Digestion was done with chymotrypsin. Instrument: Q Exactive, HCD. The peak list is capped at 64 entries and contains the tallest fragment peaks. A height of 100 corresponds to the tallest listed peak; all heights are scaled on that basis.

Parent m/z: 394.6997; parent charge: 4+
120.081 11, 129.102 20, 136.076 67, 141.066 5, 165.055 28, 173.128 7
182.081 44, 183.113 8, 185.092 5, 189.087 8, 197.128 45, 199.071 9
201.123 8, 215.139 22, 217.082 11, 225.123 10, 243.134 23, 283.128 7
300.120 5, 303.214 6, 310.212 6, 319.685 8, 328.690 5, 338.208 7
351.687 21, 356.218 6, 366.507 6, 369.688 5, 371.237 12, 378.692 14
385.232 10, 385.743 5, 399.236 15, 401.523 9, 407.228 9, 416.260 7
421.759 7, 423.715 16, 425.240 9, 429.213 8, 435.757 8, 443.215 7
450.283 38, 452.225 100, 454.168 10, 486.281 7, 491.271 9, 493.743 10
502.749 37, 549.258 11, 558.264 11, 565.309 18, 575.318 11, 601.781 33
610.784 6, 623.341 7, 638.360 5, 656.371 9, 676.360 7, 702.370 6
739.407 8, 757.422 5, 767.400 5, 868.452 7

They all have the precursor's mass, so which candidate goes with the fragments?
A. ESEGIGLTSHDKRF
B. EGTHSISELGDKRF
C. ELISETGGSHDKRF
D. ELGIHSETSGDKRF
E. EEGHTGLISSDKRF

C
Matched ions (b and y): 5 for A, 2 for B, 10 for C, 3 for D and 2 for E.

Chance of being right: 99%
Marked peaks: immonium F (120.08), int IS-CO (173.13), int IS-H2O (183.11), int SE-CO (189.09), int SE-H2O (199.07), int IS (201.12), a2 (215.14), int SE (217.08), b2-H2O (225.12), b2 (243.13), b3-H2O (338.21), y5^2 (351.69), b3 (356.22), y7^2 (423.72), b4-H2O (425.24), y3 (450.28), y8^2 (452.23), y9-H2O^2 (493.74), y9^2 (502.75), y10-H2O^2 (558.26), y4 (565.31), y11-H2O^2 (601.78), y11^2 (610.78), y5 (702.37)